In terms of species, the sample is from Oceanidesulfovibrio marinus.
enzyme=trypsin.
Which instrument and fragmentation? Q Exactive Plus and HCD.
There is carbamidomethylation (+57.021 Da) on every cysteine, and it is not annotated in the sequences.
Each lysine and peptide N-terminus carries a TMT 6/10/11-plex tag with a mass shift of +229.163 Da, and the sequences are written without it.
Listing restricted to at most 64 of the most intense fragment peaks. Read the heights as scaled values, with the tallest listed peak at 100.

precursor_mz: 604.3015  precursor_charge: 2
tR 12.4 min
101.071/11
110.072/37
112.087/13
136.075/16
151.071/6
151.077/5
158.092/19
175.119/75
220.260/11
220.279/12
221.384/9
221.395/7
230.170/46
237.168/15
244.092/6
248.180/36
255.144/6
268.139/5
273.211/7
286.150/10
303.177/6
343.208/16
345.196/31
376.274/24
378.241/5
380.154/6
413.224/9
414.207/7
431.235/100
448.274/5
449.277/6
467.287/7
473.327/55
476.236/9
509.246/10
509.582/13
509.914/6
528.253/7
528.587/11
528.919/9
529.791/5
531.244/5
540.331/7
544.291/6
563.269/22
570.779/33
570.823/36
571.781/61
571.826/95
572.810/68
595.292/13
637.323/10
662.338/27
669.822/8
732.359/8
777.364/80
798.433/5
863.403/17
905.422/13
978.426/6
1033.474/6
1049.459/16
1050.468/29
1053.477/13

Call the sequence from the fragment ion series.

A neutral mass of 1206.588 Da follows from the precursor at m/z 604.3015 with charge 2+.

y series (read from the C-terminus; start 19.018, water plus a proton):
y1 175.119: +156.101 = R
y2 303.177: +128.058 = Q
y3 431.235: +128.058 = Q
y(n) 732.359: +301.124 = a mass that would fit D + W
y(n) 863.403: +131.044 = M
Mass difference, last y ion to MH+: 344.19 = tentatively D, after taking off the terminal +229.16

With a proton (1.007) as the starting point, the b ladder from the N-terminus reads:
b1 345.196: +344.189 = tentatively D, after taking off the terminal +229.16
b2 476.236: +131.040 = M
b3 563.269: +87.033 = S
b4 662.338: +99.069 = V
b5 777.364: +115.026 = D
b6 905.422: +128.058 = Q
b7 1033.474: +128.052 = Q
Remainder from the last b ion to MH+ minus water: 156.11 = R

Together the steps give <gap 344.189>MSVDQQR, with each open stretch written as its mass.

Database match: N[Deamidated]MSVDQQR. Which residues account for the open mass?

Gap 344.189 -> [TMT6plex]-N[Deamidated] (344.190)
The whole peptide comes to 1206.587 Da, against 1206.588 measured.

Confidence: 99%
What each peak is:
mz,ion
101.071,Q immonium
112.087,R-NH3 immonium
158.092,y1-NH3
175.119,y1
230.170,whole tag
286.150,y2-NH3
303.177,y2
345.196,b1
413.224,y3-H2O
414.207,y3-NH3
431.235,y3
476.236,b2
528.253,y4-H2O
563.269,b3
595.292,precursor-H2O^2
662.338,b4
732.359,y6
777.364,b5
863.403,y7
905.422,b6
1033.474,b7